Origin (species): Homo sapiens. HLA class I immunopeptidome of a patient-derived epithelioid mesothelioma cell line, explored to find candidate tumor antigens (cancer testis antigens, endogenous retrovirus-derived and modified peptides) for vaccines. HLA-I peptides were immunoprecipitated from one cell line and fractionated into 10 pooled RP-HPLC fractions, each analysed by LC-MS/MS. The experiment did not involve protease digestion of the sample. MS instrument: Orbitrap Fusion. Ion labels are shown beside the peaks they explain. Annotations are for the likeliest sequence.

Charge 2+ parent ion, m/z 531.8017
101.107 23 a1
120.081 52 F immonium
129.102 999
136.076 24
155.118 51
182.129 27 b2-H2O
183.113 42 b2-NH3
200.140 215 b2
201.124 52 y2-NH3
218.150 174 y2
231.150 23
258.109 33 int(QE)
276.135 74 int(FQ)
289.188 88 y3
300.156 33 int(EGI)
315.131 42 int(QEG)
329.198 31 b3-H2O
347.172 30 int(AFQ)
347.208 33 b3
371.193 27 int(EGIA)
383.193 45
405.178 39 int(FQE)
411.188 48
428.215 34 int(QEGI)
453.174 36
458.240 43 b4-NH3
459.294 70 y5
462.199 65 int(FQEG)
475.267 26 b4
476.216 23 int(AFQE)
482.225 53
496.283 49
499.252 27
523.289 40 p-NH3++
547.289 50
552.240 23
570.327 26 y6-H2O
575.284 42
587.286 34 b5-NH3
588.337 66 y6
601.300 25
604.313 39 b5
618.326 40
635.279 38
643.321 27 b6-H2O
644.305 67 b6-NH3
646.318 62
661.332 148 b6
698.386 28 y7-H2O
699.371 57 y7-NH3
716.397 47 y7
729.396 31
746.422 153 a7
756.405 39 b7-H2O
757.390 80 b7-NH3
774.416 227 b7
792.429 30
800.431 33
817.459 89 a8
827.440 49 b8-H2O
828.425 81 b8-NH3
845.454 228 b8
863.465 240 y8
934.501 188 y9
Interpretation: KAFQEGIAKA
Confidence in the match: secure
Modified residues: none
Calculated monoisotopic mass: 1061.5869 Da
Precursor mass error: +1.8 ppm
Intensity explained: 65%
Bond coverage: 8 of 9
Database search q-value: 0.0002
Protein: Tyrosine-protein kinase BAZ1B (BAZ1B, Q9UIG0)
Location: 885-894
Species: Homo sapiens